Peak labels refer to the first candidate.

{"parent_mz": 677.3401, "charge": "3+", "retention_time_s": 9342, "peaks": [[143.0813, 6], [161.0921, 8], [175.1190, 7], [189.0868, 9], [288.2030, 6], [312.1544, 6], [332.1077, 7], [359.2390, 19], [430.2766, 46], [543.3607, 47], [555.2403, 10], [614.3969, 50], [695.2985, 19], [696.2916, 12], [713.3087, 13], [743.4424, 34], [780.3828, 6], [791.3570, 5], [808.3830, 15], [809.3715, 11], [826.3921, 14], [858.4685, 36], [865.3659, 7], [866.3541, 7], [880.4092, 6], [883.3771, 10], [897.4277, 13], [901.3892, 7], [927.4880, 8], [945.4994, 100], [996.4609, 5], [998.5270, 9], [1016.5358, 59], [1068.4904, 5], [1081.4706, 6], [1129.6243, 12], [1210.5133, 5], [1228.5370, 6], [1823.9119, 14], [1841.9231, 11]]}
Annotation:
175.12 y1
288.20 y2
359.24 y3
430.28 y4
543.36 y5
614.40 y6
743.44 y7
858.47 y8
945.50 y9
1016.54 y10
1129.62 y11
1841.92 y18
189.09 b2
901.39 b9
927.49 y9-H2O
998.53 y10-H2O
1823.91 y18-H2O
883.38 b9-H2O
996.46 b10-H2O
1068.49 b11-NH3
161.09 a2
143.08 internal-AA
312.15 internal-PVD
332.11 internal-SDE
555.24 internal-PVDNE
Potential peptides: {"STPVDNEGTLASDEALAALR": "confident"}
Modified residues: none | Elemental formula: C84H140N24O34 | Precursor error: +1.0 ppm | Matched intensity: 79% | Backbone bonds with an ion: 12 of 19 | Cleavage: one end was not made by the enzyme | Order taken from the database: S1-T2, P3-T9

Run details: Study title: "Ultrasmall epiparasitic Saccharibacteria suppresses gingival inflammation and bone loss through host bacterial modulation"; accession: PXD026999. The specimen is from Schaalia odontolytica. Recorded for this sample: material: cell wall; medium: brain heart infusion (BHI) broth; time: 24 h growth; extract: mutanolysin-released cell wall proteins. Proteolytic enzyme: trypsin. MS used: Orbitrap Fusion.